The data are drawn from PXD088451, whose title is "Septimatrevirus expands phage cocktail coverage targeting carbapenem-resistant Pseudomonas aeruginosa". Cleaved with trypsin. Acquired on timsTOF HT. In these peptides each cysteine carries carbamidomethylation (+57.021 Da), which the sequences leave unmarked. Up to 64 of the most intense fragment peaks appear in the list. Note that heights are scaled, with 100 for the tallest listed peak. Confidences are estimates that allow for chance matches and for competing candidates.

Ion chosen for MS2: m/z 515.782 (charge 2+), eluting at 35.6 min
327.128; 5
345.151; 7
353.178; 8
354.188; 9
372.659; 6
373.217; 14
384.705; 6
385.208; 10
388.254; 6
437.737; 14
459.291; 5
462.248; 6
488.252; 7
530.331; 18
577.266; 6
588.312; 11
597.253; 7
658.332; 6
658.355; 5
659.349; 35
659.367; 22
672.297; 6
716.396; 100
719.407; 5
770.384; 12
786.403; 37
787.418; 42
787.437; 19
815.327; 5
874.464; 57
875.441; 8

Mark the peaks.
mz,ion
385.208,y(8)-H2O^2+
388.254,y(3)
437.737,y(9)^2+
459.291,y(4)
530.331,y(5)
659.367,y(6)
716.396,y(7)
787.437,y(8)
874.464,y(9)

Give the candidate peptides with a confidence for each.
GVSAGEAAQLK (confidence 99%)

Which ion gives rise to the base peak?
Ion: y(7). m/z: 716.396. Corresponds to the last 7 residues (GEAAQLK), charge 1+.

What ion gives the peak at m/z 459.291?
At m/z 459.291: y(4), corresponding to the last 4 residues (AQLK), charge 1+.

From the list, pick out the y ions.
y3, y4, y5, y6, y7, y8 and y9.

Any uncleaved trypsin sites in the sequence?
None present.